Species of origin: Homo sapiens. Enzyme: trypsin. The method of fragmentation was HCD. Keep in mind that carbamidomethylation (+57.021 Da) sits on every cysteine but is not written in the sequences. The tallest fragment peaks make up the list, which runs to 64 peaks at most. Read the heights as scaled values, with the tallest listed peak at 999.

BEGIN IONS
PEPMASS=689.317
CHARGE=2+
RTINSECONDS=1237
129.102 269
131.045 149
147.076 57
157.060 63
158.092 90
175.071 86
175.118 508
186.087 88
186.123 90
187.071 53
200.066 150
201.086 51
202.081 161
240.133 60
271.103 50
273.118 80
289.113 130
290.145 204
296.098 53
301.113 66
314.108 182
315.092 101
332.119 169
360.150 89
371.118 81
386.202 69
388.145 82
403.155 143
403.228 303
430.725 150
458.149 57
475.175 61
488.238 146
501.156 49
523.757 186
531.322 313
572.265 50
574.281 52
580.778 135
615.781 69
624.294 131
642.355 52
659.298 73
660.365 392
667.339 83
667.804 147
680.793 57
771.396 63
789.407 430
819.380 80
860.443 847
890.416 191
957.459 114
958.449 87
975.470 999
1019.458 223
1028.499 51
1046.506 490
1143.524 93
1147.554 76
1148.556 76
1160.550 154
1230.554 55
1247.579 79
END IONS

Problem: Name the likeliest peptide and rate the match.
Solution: [Carbamyl]-SSNADAEEKLDR
ID confidence: 99%
Other contenders: none close

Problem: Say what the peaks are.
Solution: b1 = 131.05, y1-NH3 = 158.09, y1 = 175.12, int(NA) = 186.09, int(AD) = 187.07, b2-H2O = 200.07, int(AE) = 201.09, int(SN) = 202.08, y2-NH3 = 273.12, y2 = 290.15, int(NAD) = 301.11, b3-H2O = 314.11, b3-NH3 = 315.09, b3 = 332.12, y3-NH3 = 386.20, int(SNAD) = 388.15, b4 = 403.16, y3 = 403.23, y7++ = 430.73, y8++ = 488.24, b5-NH3 = 501.16, y9++ = 523.76, y4 = 531.32, y10-NH3++ = 572.27, y10++ = 580.78, y11-NH3++ = 615.78, y11++ = 624.29, y5-H2O = 642.36, y5 = 660.37, prec-NH3++ = 680.79, y6-H2O = 771.40, y6 = 789.41, y7 = 860.44, y8-H2O = 957.46, y8-NH3 = 958.45, y8 = 975.47, y9-H2O = 1028.50, y9 = 1046.51, y10-NH3 = 1143.52, y10 = 1160.55, y11-NH3 = 1230.55, y11 = 1247.58

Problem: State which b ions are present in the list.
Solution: b1, b3 and b4.